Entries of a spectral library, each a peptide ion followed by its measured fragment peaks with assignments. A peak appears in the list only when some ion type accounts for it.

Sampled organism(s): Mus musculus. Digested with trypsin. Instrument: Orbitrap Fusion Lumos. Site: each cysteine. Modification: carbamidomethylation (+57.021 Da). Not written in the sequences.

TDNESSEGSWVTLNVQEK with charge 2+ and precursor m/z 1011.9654
129.103 : 6 (y1-H2O);
130.086 : 5 (y1-NH3);
147.114 : 5 (y1);
189.088 : 7 (a2);
199.071 : 6 (b2-H2O);
216.099 : 6 (int(NE-CO));
217.082 : 22 (b2);
226.082 : 8 (int(NE-H2O));
244.095 : 23 (int(NE));
258.145 : 8 (y2-H2O);
276.158 : 7 (y2);
313.114 : 20 (b3-H2O);
329.183 : 8 (int(TLN));
331.127 : 31 (b3);
386.206 : 12 (y3-H2O);
387.191 : 35 (y3-NH3);
404.215 : 32 (y3);
460.169 : 27 (b4);
503.287 : 35 (y4);
617.331 : 79 (y5);
730.415 : 38 (y6);
831.462 : 100 (y7);
930.526 : 42 (y8);
1002.966 : 7 (precursor-H2O^2);
1116.603 : 31 (y9);
1203.628 : 9 (y10);
1260.652 : 77 (y11);
1389.704 : 25 (y12);
1476.725 : 35 (y13);
1563.761 : 22 (y14)
Estimated confidence: secure, 99%

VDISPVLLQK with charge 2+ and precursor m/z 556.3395
129.103 : 25 (y1-H2O);
130.087 : 10 (y1-NH3);
147.114 : 21 (y1);
187.107 : 17 (a2);
215.104 : 21 (b2);
388.256 : 20 (y3);
501.345 : 12 (y4);
697.466 : 100 (y6);
784.499 : 51 (y7);
897.577 : 32 (y8);
1012.606 : 18 (y9)
Estimated confidence: secure, 99%

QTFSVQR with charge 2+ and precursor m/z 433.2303
120.082 : 83 (immonium F);
158.093 : 8 (y1-NH3);
175.120 : 69 (y1);
202.120 : 8 (a2);
212.104 : 20 (b2-H2O);
286.152 : 18 (y2-NH3);
303.179 : 45 (y2);
402.249 : 36 (y3);
424.228 : 73 (precursor-H2O^2);
472.258 : 9 (y4-NH3);
489.281 : 100 (y4);
636.349 : 95 (y5);
737.396 : 21 (y6)
Estimated confidence: secure, 99%

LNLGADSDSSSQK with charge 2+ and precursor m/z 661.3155
129.067 : 3 (int(GA));
129.103 : 15 (y1-H2O);
130.088 : 2 (y1-NH3);
147.113 : 7 (y1);
171.115 : 3 (int(LG));
200.139 : 14 (a2);
211.109 : 12 (b2-NH3);
216.099 : 2 (int(SQ));
228.136 : 77 (b2);
258.146 : 2 (y2-NH3);
275.173 : 3 (y2);
285.156 : 3 (int(NLG));
341.220 : 4 (b3);
362.205 : 4 (y3);
381.217 : 3 (b4-NH3);
449.240 : 4 (y4);
518.261 : 3 (y5-H2O);
536.268 : 11 (y5);
547.756 : 5 (y11^2);
651.296 : 3 (y6);
652.316 : 4 (precursor-H2O^2);
652.808 : 3 (precursor-NH3^2);
738.326 : 19 (y7);
853.354 : 37 (y8);
924.391 : 19 (y9);
981.415 : 100 (y10);
1094.501 : 52 (y11)
Estimated confidence: secure, 99%